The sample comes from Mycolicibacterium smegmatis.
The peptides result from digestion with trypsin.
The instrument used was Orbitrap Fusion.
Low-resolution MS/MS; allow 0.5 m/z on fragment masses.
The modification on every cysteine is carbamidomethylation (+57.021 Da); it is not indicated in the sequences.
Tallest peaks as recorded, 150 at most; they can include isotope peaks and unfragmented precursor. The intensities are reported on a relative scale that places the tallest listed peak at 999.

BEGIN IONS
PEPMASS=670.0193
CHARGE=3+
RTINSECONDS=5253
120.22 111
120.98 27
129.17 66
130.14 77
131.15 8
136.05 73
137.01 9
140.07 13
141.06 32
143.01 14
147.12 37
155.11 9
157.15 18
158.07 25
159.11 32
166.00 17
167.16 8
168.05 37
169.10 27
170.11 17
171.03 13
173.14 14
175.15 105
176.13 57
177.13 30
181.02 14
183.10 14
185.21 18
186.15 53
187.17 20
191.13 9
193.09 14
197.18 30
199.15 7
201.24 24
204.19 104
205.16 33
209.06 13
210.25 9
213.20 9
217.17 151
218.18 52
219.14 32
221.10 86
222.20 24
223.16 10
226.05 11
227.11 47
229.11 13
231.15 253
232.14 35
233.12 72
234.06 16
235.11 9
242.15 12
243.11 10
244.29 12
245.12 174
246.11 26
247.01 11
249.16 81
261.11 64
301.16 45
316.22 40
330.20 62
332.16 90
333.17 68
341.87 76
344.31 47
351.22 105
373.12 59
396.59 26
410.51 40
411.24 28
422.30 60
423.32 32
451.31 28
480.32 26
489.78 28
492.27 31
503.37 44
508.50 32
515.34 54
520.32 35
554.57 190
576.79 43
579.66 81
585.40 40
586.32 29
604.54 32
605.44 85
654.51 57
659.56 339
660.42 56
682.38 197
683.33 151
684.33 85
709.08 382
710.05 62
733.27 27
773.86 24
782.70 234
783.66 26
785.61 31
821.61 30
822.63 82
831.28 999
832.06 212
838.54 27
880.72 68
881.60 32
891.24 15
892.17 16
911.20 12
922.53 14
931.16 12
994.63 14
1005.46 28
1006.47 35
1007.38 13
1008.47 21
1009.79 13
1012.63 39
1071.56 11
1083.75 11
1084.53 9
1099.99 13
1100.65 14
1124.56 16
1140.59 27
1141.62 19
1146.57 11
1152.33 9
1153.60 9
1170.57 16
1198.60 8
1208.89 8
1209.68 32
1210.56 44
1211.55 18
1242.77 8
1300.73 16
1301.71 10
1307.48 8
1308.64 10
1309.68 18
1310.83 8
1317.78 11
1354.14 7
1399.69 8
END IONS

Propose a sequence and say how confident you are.
#1 FTVPFVCGATNLGEALRR, probability 0.99

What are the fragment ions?
y1 (175.15) | y6^2 (351.22) | y11^2 (579.66) | y12^2 (659.56) | y13^2 (709.08) | y15^2 (831.28) | y15^3 (554.57) | b2 (249.16) | b12^2 (654.51) | b2-18 (231.15) | b3-18 (330.20) | a2 (221.10) | y14^2 or b15^2 (782.70) | immonium F (120.22)

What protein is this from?
Pyridoxal 5'-phosphate synthase subunit PdxS (pdxS, A0QWG8), residues 130 to 147.

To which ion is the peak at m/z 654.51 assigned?
The peak at m/z 654.51 is the ion b12^2, which here means the first 12 residues (FTVPFVCGATNL), charge 2+.

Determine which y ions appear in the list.
y1, y6, y11, y12, y13 and y15.

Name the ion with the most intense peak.
The ion observed at m/z 831.28 is y15^2. It represents the last 15 residues (PFVCGATNLGEALRR), charge 2+.